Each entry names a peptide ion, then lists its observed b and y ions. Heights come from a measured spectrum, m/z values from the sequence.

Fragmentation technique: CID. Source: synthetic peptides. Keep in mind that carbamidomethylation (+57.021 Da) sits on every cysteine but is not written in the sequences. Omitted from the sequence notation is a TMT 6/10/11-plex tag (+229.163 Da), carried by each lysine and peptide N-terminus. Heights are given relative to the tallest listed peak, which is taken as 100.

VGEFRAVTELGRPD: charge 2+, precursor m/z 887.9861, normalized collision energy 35
329.239 <3> = b1
386.260 <1> = b2
443.735 <1> = y8^2
444.220 <10> = y4
515.303 <9> = b3
545.316 <9> = b8^2
557.304 <16> = y5
609.838 <3> = b9^2
630.838 <9> = y11^2
662.371 <3> = b4
666.380 <4> = b10^2
686.347 <4> = y6
694.890 <3> = b11^2
723.870 <4> = y13^2
772.941 <100> = b12^2
787.394 <4> = y7
818.472 <3> = b5
821.467 <70> = b13^2
957.500 <4> = y9
988.578 <4> = b7
1218.668 <13> = b9
1260.670 <3> = y11
1331.752 <1> = b10
1388.774 <3> = b11

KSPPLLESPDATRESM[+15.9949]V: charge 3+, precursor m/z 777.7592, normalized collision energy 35
337.734 <5> = b2^2
491.328 <53> = b5^2
511.235 <5> = y9^2
547.871 <53> = b6^2
587.428 <11> = b1
612.392 <100> = b7^2
655.908 <68> = b8^2
674.460 <21> = b2
675.814 <5> = y12^2
732.356 <11> = y13^2
738.345 <42> = y6
761.948 <37> = b10^2
797.466 <16> = b11^2
809.382 <26> = y7
829.409 <11> = y15^2
924.409 <5> = y8
981.650 <11> = b5
1021.462 <53> = y9
1094.734 <5> = b6
1108.494 <26> = y10
1223.776 <5> = b7
1237.536 <16> = y11
1310.808 <5> = b8

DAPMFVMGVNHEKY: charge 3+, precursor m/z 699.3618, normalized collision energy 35
345.197 <19> = b1
403.224 <29> = y4^2
416.234 <15> = b2
460.245 <18> = y5^2
509.780 <6> = y6^2
513.287 <8> = b3
538.290 <34> = y7^2
539.339 <100> = y2
603.811 <35> = y8^2
644.328 <55> = b4
653.345 <15> = y9^2
668.382 <98> = y3
714.852 <18> = b11^2
726.879 <5> = y10^2
779.373 <60> = b12^2
791.396 <100> = b5
792.399 <47> = y11^2
805.441 <60> = y4
840.926 <18> = y12^2
876.444 <18> = y13^2
890.464 <76> = b6
919.484 <66> = y5
1018.552 <6> = y6
1021.505 <29> = b7
1075.573 <27> = y7
1078.526 <34> = b8
1177.595 <24> = b9
1206.614 <13> = y8
1291.638 <18> = b10
1305.682 <2> = y9

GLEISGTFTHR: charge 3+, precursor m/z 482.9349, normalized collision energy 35
175.119 <17> = y1
207.116 <4> = y3^2
280.651 <16> = y4^2
312.178 <19> = y2
331.174 <22> = y5^2
359.685 <31> = y6^2
400.276 <9> = b2
403.201 <69> = y7^2
413.226 <50> = y3
459.743 <33> = y8^2
524.265 <1> = y9^2
529.318 <100> = b3
560.294 <72> = y4
580.807 <5> = y10^2
636.843 <23> = b10^2
642.402 <80> = b4
661.342 <19> = y5
718.363 <42> = y6
729.434 <31> = b5
786.456 <21> = b6
805.395 <33> = y7
887.504 <13> = b7
1034.572 <1> = b8
1135.620 <1> = b9